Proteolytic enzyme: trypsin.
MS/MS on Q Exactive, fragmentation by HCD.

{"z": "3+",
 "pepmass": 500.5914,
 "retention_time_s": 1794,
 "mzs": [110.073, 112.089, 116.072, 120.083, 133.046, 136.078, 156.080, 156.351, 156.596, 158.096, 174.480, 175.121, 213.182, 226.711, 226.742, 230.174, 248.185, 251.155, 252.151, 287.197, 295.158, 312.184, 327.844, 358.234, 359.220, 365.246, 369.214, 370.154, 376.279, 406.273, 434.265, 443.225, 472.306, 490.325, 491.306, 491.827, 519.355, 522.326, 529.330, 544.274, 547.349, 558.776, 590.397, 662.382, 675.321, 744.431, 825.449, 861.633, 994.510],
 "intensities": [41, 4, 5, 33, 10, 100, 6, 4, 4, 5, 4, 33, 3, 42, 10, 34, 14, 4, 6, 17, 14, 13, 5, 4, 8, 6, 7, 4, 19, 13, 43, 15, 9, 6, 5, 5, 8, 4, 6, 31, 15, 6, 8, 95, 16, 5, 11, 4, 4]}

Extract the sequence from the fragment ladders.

Given a precursor m/z of 500.5914 and a charge of 3+, the neutral mass equals 1498.752 Da.

Reading from the C-terminal end, the y series starts at water plus a proton (19.018):
y1 175.121: +156.103 = R
y2 312.184: +137.063 = H
y3 443.225: +131.041 = M
y4 544.274: +101.049 = T
y5 675.321: +131.047 = M
The whole peptide (MH+) lies 824.44 above the last y ion, matching unidentified residues

b series, N-terminal residue first, counted from a proton (1.007):
b1 287.197: +286.190 = G with the terminal +229.16
b2 434.265: +147.068 = F
b3 547.349: +113.084 = L/I
b4 662.382: +115.033 = D
b5 825.449: +163.067 = Y

The peptide matched here is (+229.16)-GFLDYMTMHR; its mass is calculated as 1498.726 Da. Caveat: nothing in these steps tells L from I.

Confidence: 0.99
Marked peaks: 110.07 is H immonium | 112.09 is R-NH3 immonium | 120.08 is F immonium | 136.08 is Y immonium | 156.60 is y_2++ | 158.10 is y_1-NH3 | 175.12 is y_1 | 230.17 is intact tag | 287.20 is b_1 | 295.16 is y_2-NH3 | 312.18 is y_2 | 406.27 is a_2 | 434.27 is b_2 | 443.23 is y_3 | 519.36 is a_3 | 544.27 is y_4 | 547.35 is b_3 | 662.38 is b_4 | 675.32 is y_5 | 825.45 is b_5